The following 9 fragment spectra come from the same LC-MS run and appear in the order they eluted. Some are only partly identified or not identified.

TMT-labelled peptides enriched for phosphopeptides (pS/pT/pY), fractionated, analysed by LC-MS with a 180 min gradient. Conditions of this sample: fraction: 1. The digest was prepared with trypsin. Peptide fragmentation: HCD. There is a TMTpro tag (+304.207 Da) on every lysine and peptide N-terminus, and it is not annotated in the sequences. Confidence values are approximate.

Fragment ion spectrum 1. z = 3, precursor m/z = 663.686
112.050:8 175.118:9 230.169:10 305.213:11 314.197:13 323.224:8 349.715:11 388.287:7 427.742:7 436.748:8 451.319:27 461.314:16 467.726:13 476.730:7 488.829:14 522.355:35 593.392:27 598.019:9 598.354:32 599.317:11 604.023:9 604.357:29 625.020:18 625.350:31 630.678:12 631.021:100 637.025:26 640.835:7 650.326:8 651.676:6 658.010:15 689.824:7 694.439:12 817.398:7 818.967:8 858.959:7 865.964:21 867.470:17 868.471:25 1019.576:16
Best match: RPS[+79.9663]ASSPNNTAAK
Posterior probability: 95%
Modified residues: phosphorylation on S3
Molecular formula: C68[13C]14H140N21[15N]4O29P
Theoretical neutral mass: 1988.0337 Da
Explained intensity: 47%
Neutral mass: 1988.036 Da
Peak labels: y1 at 451.32, y2 at 522.36, y3 at 593.39, y4 at 694.44, y7 at 1019.58, b1 at 461.31, b3-H3PO4²⁺ at 314.20, b4-H3PO4²⁺ at 349.72, b6-H3PO4²⁺ at 436.75, b6-H2O²⁺ at 476.73, b9-H3PO4²⁺ at 599.32, b10-H2O²⁺ at 689.82, parent-H3PO4³⁺ at 631.02, parent-NH3³⁺ at 658.01, intact tag at 305.21

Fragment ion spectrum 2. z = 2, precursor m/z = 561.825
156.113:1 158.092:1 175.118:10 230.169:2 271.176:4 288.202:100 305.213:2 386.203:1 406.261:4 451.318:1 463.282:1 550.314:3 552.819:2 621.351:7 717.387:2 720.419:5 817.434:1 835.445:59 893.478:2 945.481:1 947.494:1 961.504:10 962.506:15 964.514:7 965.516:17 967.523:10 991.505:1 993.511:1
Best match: TGSAVDIR
Posterior probability: 99%
Modified residues: only the fixed ones
Molecular formula: C41[13C]7H84N12[15N]2O16
Theoretical neutral mass: 1121.6365 Da
Explained intensity: 74%
Neutral mass: 1121.635 Da
Specificity: one end was not made by the enzyme
Peak labels: y1 at 175.12, y2 at 288.20, y7 at 717.39, b1 at 406.26, b2 at 463.28, b3 at 550.31, b4 at 621.35, b5 at 720.42, b6 at 835.45, y1-NH3 at 158.09, y2-NH3 at 271.18, y3-NH3 at 386.20, b6-H2O at 817.43, parent-H2O²⁺ at 552.82, intact tag at 305.21

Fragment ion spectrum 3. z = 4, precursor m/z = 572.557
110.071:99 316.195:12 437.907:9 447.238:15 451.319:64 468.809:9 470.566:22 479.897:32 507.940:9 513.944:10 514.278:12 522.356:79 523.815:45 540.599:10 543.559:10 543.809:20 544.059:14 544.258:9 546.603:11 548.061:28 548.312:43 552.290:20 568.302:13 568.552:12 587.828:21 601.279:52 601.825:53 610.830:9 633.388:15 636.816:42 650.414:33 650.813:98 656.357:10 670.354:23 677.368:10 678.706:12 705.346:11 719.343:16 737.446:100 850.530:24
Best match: RTS[+79.9663]TQENVHLSQAK
Posterior probability: 75%
Next best: RT[+79.9663]STQENVHLSQAK (confidence 20%)
Neutral mass: 2286.199 Da
Peak labels, assuming the first: y1 at 451.32, y2 at 522.36, y3 at 650.41, y4 at 737.45, y5 at 850.53, b6²⁺ at 544.26, b7²⁺ at 601.28, b8²⁺ at 650.81, b9²⁺ at 719.34, b9³⁺ at 479.90, b11³⁺ at 546.60, y3-NH3 at 633.39, b3-H3PO4²⁺ at 316.20, b7-H3PO4²⁺ at 552.29, b8-H3PO4²⁺ at 601.83, b9-H3PO4²⁺ at 670.35, parent-H3PO4⁴⁺ at 548.06, parent-NH3⁴⁺ at 568.30, immonium H at 110.07, parent-H3PO4⁴⁺ isotope at 548.31, parent-NH3⁴⁺ isotope at 568.55

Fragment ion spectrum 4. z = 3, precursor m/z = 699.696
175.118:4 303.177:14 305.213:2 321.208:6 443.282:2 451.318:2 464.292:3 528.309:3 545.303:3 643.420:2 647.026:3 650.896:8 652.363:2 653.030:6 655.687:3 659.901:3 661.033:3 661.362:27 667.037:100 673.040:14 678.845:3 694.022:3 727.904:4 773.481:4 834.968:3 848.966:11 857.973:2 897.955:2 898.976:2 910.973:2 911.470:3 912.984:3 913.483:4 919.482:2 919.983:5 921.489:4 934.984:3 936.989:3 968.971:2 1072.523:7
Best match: RLS[+79.9663]QRPTAEELEQR
Posterior probability: 80%
Next best: something unlisted (confidence 20%)
Neutral mass: 2096.066 Da
Peak labels: y1 at 175.12, y2 at 303.18, y4 at 545.30, y9 at 1072.52, y11²⁺ at 678.85, b12²⁺ at 897.96, b3-H3PO4 at 643.42, b5-H3PO4²⁺ at 464.29, b10-H3PO4²⁺ at 727.90, b12-H3PO4²⁺ at 848.97, parent-H3PO4³⁺ at 667.04, parent-NH3³⁺ at 694.02, intact tag at 305.21

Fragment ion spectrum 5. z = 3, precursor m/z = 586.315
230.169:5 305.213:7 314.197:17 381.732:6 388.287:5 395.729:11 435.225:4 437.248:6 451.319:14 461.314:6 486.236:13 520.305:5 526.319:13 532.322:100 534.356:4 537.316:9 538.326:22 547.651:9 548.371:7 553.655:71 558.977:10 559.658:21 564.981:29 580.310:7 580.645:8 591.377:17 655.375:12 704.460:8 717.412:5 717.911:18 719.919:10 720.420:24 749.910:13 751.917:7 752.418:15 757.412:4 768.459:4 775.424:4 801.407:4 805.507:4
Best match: RPS[+79.9663]YTLGM[+15.9949]K
Posterior probability: 95%
Modified residues: phosphorylation on S3 and oxidation on M8
Molecular formula: C62[13C]14H128N15[15N]4O23PS
Theoretical neutral mass: 1755.9240 Da
Explained intensity: 42%
Neutral mass: 1755.923 Da
Peak labels: y1 at 451.32, y3 at 655.38, y4 at 768.46, b1 at 461.31, y2-CH4SO at 534.36, y3-CH4SO at 591.38, y4-CH4SO at 704.46, y5-CH4SO at 805.51, b3-H3PO4²⁺ at 314.20, b4-H3PO4²⁺ at 395.73, b5-H2O²⁺ at 486.24, parent-H3PO4³⁺ at 553.66, parent-CH4SO³⁺ at 564.98, parent-H2O³⁺ at 580.31, parent-NH3³⁺ at 580.65, YTLG internal at 435.23, intact tag at 305.21

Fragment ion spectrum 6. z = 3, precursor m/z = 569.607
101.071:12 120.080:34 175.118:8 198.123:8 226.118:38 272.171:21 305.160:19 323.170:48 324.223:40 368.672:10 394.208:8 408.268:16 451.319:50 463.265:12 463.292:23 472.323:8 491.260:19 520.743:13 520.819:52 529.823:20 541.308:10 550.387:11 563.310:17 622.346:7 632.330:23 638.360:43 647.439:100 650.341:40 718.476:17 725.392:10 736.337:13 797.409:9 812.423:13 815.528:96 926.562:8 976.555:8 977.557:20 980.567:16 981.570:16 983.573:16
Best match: NSGSFSSPSIS[+79.9663]PR
Posterior probability: 85%
Next best: NSGSFSSPS[+79.9663]ISPR (confidence 10%)
Modified residues: phosphorylation on S11
Molecular formula: C63[13C]7H113N18[15N]2O27P
Theoretical neutral mass: 1705.7997 Da
Explained intensity: 27%
Neutral mass: 1705.799 Da
Peak labels, assuming the first: y1 at 175.12, y2 at 272.17, y6 at 736.34, y6²⁺ at 368.67, b3 at 563.31, b4 at 650.34, b5 at 797.41, y5-H3PO4 at 541.31, y6-H3PO4 at 638.36, y7-H3PO4 at 725.39, y8-H3PO4 at 812.42, b4-H2O at 632.33, a4 at 622.35, immonium F at 120.08

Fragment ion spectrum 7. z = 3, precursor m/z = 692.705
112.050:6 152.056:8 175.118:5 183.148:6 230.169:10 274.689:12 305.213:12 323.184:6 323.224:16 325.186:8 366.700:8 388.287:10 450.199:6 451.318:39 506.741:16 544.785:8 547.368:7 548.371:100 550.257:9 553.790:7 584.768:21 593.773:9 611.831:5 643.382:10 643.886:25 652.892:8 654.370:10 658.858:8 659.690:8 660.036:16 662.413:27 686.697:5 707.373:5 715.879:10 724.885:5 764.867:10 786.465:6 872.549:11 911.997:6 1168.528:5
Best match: RDS[+79.9663]SSLSSPLNPK
Posterior probability: 80%
Next best: RDSS[+79.9663]SLSSPLNPK (confidence 10%)
Neutral mass: 2075.093 Da
Peak labels, assuming the first: y1 at 451.32, y2 at 548.37, y2²⁺ at 274.69, y3 at 662.41, y5 at 872.55, b11²⁺ at 764.87, b3-H3PO4²⁺ at 323.18, b4-H3PO4²⁺ at 366.70, b5-H2O²⁺ at 450.20, b6-H2O²⁺ at 506.74, b7-H2O²⁺ at 550.26, b8-H3PO4²⁺ at 553.79, b8-H2O²⁺ at 593.77, b10-H3PO4²⁺ at 658.86, b11-H3PO4²⁺ at 715.88, parent-H3PO4³⁺ at 660.04, parent-H2O³⁺ at 686.70, PLN internal at 325.19, intact tag at 305.21

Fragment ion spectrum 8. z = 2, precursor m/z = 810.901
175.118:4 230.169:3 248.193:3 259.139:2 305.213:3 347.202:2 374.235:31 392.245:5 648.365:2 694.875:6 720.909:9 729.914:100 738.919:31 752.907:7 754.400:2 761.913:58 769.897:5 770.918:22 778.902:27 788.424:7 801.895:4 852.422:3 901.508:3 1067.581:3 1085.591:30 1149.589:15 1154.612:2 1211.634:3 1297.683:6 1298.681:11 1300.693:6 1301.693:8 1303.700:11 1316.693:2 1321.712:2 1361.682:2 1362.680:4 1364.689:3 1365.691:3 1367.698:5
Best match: S[+79.9663]PSIGM[+15.9949]LSTATR
Posterior probability: 70%
Next best: S[+79.9663]PSLGM[+15.9949]LSTATR (confidence 10%); something unlisted (confidence 20%)
Neutral mass: 1619.787 Da
Peak labels, assuming the first: y1 at 175.12, y3 at 347.20, y6 at 648.37, y8 at 852.42, y11 at 1149.59, y2-NH3 at 259.14, y8-CH4SO at 788.42, y9-CH4SO at 901.51, y11-CH4SO at 1085.59, parent-H3PO4²⁺ at 761.91, parent-CH4SO²⁺ at 778.90, parent-H2O²⁺ at 801.90, intact tag at 305.21

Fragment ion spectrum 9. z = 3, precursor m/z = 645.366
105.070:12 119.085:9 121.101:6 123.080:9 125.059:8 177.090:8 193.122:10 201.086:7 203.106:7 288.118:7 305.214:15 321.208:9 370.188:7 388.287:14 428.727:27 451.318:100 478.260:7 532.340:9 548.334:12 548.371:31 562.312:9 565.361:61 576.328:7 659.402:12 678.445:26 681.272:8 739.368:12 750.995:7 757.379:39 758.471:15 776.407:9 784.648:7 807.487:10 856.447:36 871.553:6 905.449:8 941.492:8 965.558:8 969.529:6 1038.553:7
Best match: S[+79.9663]LTAVLSAELNK
Posterior probability: 60%
Next best: SLT[+79.9663]AVLSAELNK (confidence 30%)
Neutral mass: 1933.076 Da
Peak labels, assuming the first: y1 at 451.32, y2 at 565.36, y3 at 678.45, y4 at 807.49, y6 at 965.56, b4 at 757.38, b5 at 856.45, b6 at 969.53, y2-NH3 at 548.33, b4-H3PO4 at 659.40, b4-H2O at 739.37, b5-H3PO4 at 758.47, b6-H3PO4 at 871.55, b7-H2O at 1038.55, AE internal at 201.09, SAE internal at 288.12, intact tag at 305.21